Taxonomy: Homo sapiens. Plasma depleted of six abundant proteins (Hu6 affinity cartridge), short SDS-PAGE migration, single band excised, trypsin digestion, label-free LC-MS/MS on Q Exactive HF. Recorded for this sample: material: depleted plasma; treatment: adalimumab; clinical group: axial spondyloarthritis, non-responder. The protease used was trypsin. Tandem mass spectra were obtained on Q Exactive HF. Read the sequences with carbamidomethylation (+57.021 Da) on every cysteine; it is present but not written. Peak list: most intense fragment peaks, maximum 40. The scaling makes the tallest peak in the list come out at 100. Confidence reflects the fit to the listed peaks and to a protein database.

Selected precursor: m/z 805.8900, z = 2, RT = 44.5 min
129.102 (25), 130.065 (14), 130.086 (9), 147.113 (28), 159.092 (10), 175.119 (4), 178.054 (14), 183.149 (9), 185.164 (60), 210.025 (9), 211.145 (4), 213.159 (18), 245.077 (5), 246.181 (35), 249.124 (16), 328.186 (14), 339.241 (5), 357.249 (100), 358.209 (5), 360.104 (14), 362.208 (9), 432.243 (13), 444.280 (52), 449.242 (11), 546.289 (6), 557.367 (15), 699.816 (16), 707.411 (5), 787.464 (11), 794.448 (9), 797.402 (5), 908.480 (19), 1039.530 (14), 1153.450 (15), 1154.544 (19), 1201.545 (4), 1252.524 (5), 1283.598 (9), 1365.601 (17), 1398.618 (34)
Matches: {"LVDEDMNSFKADVK": 0.99}
Modified residues: none; Molecular formula: C69H111N17O25S; Calculated mass: 1609.7658 Da; Precursor error: -0.2 ppm; Taxon: Homo sapiens; Residues the ladder does not order: L1-V2, F9-K10, A11-D12
Explained peaks:
129.102 y1-H2O
130.086 y1-NH3
147.113 y1
185.164 a2
213.159 b2
245.077 int. DE
246.181 y2
328.186 b3
360.104 int. DED
432.243 y4
699.816 y12^2
707.411 y6
794.448 y7
908.480 y8
1039.530 y9
1154.544 y10
1283.598 y11
1365.601 b12
1398.618 y12